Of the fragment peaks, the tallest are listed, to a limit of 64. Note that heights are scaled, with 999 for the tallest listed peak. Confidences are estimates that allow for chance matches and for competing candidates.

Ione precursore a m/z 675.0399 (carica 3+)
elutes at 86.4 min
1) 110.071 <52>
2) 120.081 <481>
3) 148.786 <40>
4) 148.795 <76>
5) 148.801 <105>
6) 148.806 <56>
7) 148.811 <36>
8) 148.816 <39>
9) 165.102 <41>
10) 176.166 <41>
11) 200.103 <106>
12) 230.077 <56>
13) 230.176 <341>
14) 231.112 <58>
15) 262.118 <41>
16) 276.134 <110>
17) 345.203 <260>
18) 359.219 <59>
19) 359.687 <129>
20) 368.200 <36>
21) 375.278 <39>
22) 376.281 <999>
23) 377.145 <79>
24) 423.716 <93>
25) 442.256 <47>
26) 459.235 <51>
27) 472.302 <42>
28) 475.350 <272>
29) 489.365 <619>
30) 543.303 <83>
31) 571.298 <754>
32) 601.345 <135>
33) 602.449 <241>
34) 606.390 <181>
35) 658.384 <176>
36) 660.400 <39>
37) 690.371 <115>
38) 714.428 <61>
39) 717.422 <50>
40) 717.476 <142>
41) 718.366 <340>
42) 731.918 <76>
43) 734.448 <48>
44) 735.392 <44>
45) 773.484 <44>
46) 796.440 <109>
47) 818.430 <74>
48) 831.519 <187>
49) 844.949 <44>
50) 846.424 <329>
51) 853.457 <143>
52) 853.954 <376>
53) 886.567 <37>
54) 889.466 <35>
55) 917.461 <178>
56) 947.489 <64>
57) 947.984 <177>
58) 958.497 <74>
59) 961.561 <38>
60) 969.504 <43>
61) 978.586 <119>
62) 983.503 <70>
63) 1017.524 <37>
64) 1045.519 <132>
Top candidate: (tmt)-DPEFQAQFNDLLK(tmt) (high)
Molecular formula: C87[13C]8H145N19[15N]2O27
Share of listed intensity explained: 60%
Backbone bonds with an ion: 12 of 12
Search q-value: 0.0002
Residues the ladder does not order: none
Peak annotations: 120.081 = imm F | 200.103 = internal QA | 230.077 = internal ND | 262.118 = internal FN | 276.134 = internal FQ | 345.203 = b1 | 376.281 = y1 | 442.256 = b2 | 489.365 = y2 | 543.303 = a3 | 571.298 = b3 | 602.449 = y3 | 690.371 = a4 | 717.476 = y4 | 718.366 = b4 | 818.430 = a5 | 831.519 = y5 | 846.424 = b5 | 889.466 = a6 | 917.461 = b6 | 961.561 = y6-NH3 | 978.586 = y6 | 1017.524 = a7 | 1045.519 = b7

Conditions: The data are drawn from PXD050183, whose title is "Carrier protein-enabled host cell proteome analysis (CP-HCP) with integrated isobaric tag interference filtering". Sampled organism(s): Escherichia coli. The sample: strain: DH5-alpha; material: cell lysate digest; medium: LB broth. The protease used was trypsin. Data were collected with HCD fragmentation on Orbitrap Fusion.